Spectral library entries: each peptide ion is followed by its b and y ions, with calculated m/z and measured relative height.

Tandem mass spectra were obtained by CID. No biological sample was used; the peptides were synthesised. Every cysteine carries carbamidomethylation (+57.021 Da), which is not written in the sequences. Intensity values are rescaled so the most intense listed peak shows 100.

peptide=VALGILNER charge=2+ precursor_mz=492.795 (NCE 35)
885.515 | 4 [y8]
814.478 | 36 [y7]
810.472 | 2 [b8]
701.394 | 60 [y6]
681.429 | 2 [b7]
644.373 | 17 [y5]
567.386 | 17 [b6]
531.289 | 80 [y4]
454.302 | 40 [b5]
443.261 | 5 [y8^2]
418.204 | 29 [y3]
407.743 | 100 [y7^2]
351.201 | 1 [y6^2]
341.218 | 14 [b4]
322.690 | 2 [y5^2]
304.162 | 4 [y2]
284.197 | 12 [b3]
266.148 | 1 [y4^2]
175.119 | 2 [y1]
171.113 | 12 [b2]

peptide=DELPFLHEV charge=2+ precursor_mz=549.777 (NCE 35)
983.520 | 1 [y8]
981.468 | 1 [b8]
854.477 | 15 [y7]
852.425 | 1 [b7]
741.393 | 100 [y6]
715.366 | 5 [b6]
644.340 | 2 [y5]
602.282 | 1 [b5]
497.272 | 2 [y4]
492.263 | 1 [y8^2]
491.237 | 3 [b8^2]
455.214 | 1 [b4]
427.742 | 13 [y7^2]
426.716 | 1 [b7^2]
384.188 | 7 [y3]
371.200 | 7 [y6^2]
358.161 | 28 [b3]
322.674 | 1 [y5^2]
249.140 | 1 [y4^2]
247.129 | 1 [y2]
245.077 | 42 [b2]

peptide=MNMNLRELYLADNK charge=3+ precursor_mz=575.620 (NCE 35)
1165.549 | 3 [b9]
1002.486 | 7 [b8]
965.494 | 2 [y8]
889.402 | 7 [b7]
836.451 | 3 [y7]
797.406 | 80 [y13^2]
789.874 | 9 [b13^2]
760.359 | 7 [b6]
740.385 | 100 [y12^2]
732.852 | 14 [b12^2]
723.367 | 48 [y6]
675.339 | 30 [b11^2]
674.865 | 28 [y11^2]
639.820 | 19 [b10^2]
604.258 | 4 [b5]
583.278 | 8 [b9^2]
561.301 | 52 [y9^2]
560.304 | 71 [y5]
501.747 | 22 [b8^2]
491.174 | 7 [b4]
483.251 | 4 [y8^2]
447.220 | 37 [y4]
445.205 | 12 [b7^2]
380.683 | 3 [b6^2]
377.131 | 6 [b3]
376.183 | 11 [y3]
362.187 | 10 [y6^2]
280.656 | 2 [y5^2]
261.156 | 14 [y2]
246.091 | 15 [b2]

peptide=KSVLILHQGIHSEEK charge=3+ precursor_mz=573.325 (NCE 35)
1313.769 | 1 [b12]
1290.680 | 1 [y11]
1177.596 | 1 [y10]
1089.678 | 1 [b10]
1064.512 | 3 [y9]
976.594 | 1 [b9]
927.453 | 5 [y8]
919.572 | 1 [b8]
799.394 | 12 [y7]
795.436 | 100 [y14^2]
791.514 | 9 [b7]
786.431 | 25 [b14^2]
751.920 | 22 [y13^2]
742.373 | 3 [y6]
721.909 | 29 [b13^2]
702.386 | 19 [y12^2]
657.388 | 3 [b12^2]
654.455 | 5 [b6]
645.844 | 8 [y11^2]
629.289 | 7 [y5]
613.872 | 3 [b11^2]
589.302 | 9 [y10^2]
545.343 | 12 [b10^2]
541.371 | 6 [b5]
532.760 | 8 [y9^2]
492.230 | 6 [y4]
488.801 | 2 [b9^2]
464.230 | 5 [y8^2]
460.290 | 5 [b8^2]
428.287 | 1 [b4]
405.198 | 1 [y3]
400.201 | 1 [y7^2]
396.261 | 3 [b7^2]
371.690 | 1 [y6^2]
315.203 | 1 [b3]
315.148 | 1 [y5^2]
276.155 | 8 [y2]
271.189 | 1 [b5^2]
246.619 | 1 [y4^2]
216.134 | 1 [b2]
214.647 | 1 [b4^2]
203.103 | 1 [y3^2]

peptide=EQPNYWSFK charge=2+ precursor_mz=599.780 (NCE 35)
1069.510 | 1 [y8]
1052.447 | 1 [b8]
941.452 | 56 [y7]
905.379 | 1 [b7]
844.399 | 2 [y6]
818.347 | 1 [b6]
730.356 | 8 [y5]
632.267 | 1 [b5]
567.293 | 33 [y4]
535.259 | 1 [y8^2]
471.229 | 100 [y7^2]
469.204 | 1 [b4]
381.213 | 16 [y3]
355.161 | 1 [b3]
294.181 | 2 [y2]
258.108 | 9 [b2]

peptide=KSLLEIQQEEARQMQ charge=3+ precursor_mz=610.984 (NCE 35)
1502.727 | 1 [y12]
1389.643 | 1 [y11]
1198.631 | 1 [b10]
1147.516 | 1 [y9]
1069.589 | 1 [b9]
1019.457 | 1 [y8]
940.546 | 1 [b8]
891.399 | 2 [y7]
851.925 | 3 [y14^2]
842.938 | 100 [b14^2]
812.488 | 4 [b7]
808.409 | 1 [y13^2]
777.418 | 19 [b13^2]
762.356 | 11 [y6]
751.867 | 1 [y12^2]
713.388 | 8 [b12^2]
695.325 | 2 [y11^2]
684.429 | 4 [b6]
635.338 | 3 [b11^2]
633.314 | 7 [y5]
630.804 | 3 [y10^2]
599.819 | 13 [b10^2]
574.262 | 3 [y9^2]
571.345 | 5 [b5]
562.277 | 9 [y4]
535.298 | 5 [b9^2]
510.232 | 3 [y8^2]
470.777 | 2 [b8^2]
446.203 | 1 [y7^2]
442.302 | 3 [b4]
406.747 | 2 [b7^2]
406.175 | 2 [y3]
381.682 | 1 [y6^2]
342.718 | 1 [b6^2]
329.218 | 1 [b3]
317.160 | 1 [y5^2]
286.176 | 1 [b5^2]
278.117 | 2 [y2]
216.134 | 1 [b2]

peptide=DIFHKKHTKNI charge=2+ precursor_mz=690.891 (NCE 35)
1152.664 | 4 [y9]
1135.637 | 10 [b9]
1007.542 | 11 [b8]
1005.595 | 15 [y8]
906.494 | 4 [b7]
868.536 | 30 [y7]
769.436 | 48 [b6]
740.441 | 38 [y6]
641.341 | 45 [b5]
633.378 | 56 [y10^2]
625.344 | 31 [b10^2]
612.346 | 45 [y5]
576.835 | 43 [y9^2]
568.322 | 100 [b9^2]
513.246 | 32 [b4]
504.275 | 9 [b8^2]
503.301 | 21 [y8^2]
475.287 | 14 [y4]
434.772 | 2 [y7^2]
385.221 | 1 [b6^2]
376.187 | 2 [b3]
374.240 | 10 [y3]
321.174 | 1 [b5^2]
246.145 | 3 [y2]
229.118 | 3 [b2]

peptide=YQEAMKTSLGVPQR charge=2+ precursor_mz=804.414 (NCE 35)
1444.758 | 1 [y13]
1433.709 | 3 [b13]
1316.699 | 25 [y12]
1305.651 | 1 [b12]
1208.598 | 49 [b11]
1187.656 | 29 [y11]
1116.619 | 38 [y10]
1109.530 | 7 [b10]
1052.508 | 14 [b9]
985.579 | 61 [y9]
939.424 | 6 [b8]
857.484 | 100 [y8]
852.392 | 17 [b7]
756.436 | 46 [y7]
751.344 | 10 [b6]
722.882 | 7 [y13^2]
717.358 | 5 [b13^2]
669.404 | 19 [y6]
658.853 | 25 [y12^2]
653.329 | 2 [b12^2]
623.249 | 14 [b5]
594.332 | 5 [y11^2]
558.813 | 2 [y10^2]
556.320 | 40 [y5]
555.268 | 1 [b10^2]
499.299 | 10 [y4]
493.293 | 3 [y9^2]
492.209 | 10 [b4]
470.216 | 1 [b8^2]
429.246 | 1 [y8^2]
426.700 | 1 [b7^2]
421.172 | 11 [b3]
400.230 | 69 [y3]
303.178 | 1 [y2]
292.129 | 11 [b2]

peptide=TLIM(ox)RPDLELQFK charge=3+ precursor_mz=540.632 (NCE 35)
1326.709 | 1 [b11]
1145.631 | 1 [y9]
1085.566 | 1 [b9]
989.530 | 4 [y8]
956.523 | 1 [b8]
892.477 | 1 [y7]
843.439 | 1 [b7]
777.451 | 8 [y6]
759.921 | 27 [y12^2]
737.392 | 2 [b12^2]
728.412 | 2 [b6]
703.379 | 8 [y11^2]
664.366 | 8 [y5]
646.837 | 100 [y10^2]
631.360 | 3 [b5]
599.829 | 1 [b10^2]
573.319 | 14 [y9^2]
543.287 | 1 [b9^2]
535.324 | 1 [y4]
495.269 | 4 [y8^2]
478.765 | 4 [b8^2]
475.258 | 5 [b4]
446.742 | 1 [y7^2]
422.240 | 7 [y3]
422.223 | 7 [b7^2]
389.229 | 1 [y6^2]
364.710 | 1 [b6^2]
332.687 | 1 [y5^2]
328.223 | 9 [b3]
316.183 | 3 [b5^2]
294.181 | 4 [y2]
268.166 | 1 [y4^2]
215.139 | 75 [b2]
211.624 | 1 [y3^2]

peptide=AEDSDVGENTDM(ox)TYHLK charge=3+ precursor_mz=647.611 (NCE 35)
1381.506 | 1 [b13]
1324.584 | 1 [y11]
1280.458 | 1 [b12]
1138.520 | 1 [y9]
1133.423 | 1 [b11]
1024.477 | 1 [y8]
935.394 | 3 [y16^2]
923.429 | 1 [y7]
917.348 | 1 [b9]
870.873 | 100 [y15^2]
813.359 | 15 [y14^2]
808.402 | 1 [y6]
803.305 | 1 [b8]
769.843 | 7 [y13^2]
712.330 | 10 [y12^2]
674.263 | 1 [b7]
662.796 | 16 [y11^2]
661.367 | 1 [y5]
634.285 | 1 [y10^2]
617.241 | 3 [b6]
569.763 | 1 [y9^2]
560.319 | 1 [y4]
518.173 | 2 [b5]
512.742 | 1 [y8^2]
462.218 | 1 [y7^2]
404.705 | 1 [y6^2]
403.146 | 1 [b4]
397.256 | 1 [y3]
331.187 | 1 [y5^2]
316.114 | 2 [b3]
280.663 | 1 [y4^2]
260.197 | 1 [y2]
201.087 | 4 [b2]
199.132 | 1 [y3^2]

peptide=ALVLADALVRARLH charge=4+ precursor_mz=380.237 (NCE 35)
667.407 | 1 [y12^2]
654.382 | 1 [b7]
652.400 | 1 [y5]
625.391 | 1 [b12^2]
617.873 | 3 [y11^2]
583.345 | 1 [b6]
561.331 | 23 [y10^2]
547.340 | 1 [b11^2]
525.812 | 5 [y9^2]
496.299 | 1 [y4]
482.968 | 3 [y13^3]
468.318 | 4 [b5]
468.299 | 4 [y8^2]
454.958 | 1 [b13^3]
445.274 | 100 [y12^3]
432.780 | 2 [y7^2]
417.263 | 1 [b12^3]
412.251 | 23 [y11^3]
397.281 | 1 [b4]
376.238 | 1 [y6^2]
374.556 | 1 [y10^3]
350.877 | 2 [y9^3]
326.704 | 1 [y5^2]
312.535 | 3 [y8^3]
288.856 | 1 [y7^3]
284.197 | 3 [b3]
269.161 | 1 [y2]
251.161 | 1 [y6^3]
218.138 | 1 [y5^3]
213.135 | 5 [y3^2]
185.128 | 13 [b2]
166.105 | 1 [y4^3]
156.077 | 1 [y1]
142.425 | 1 [y3^3]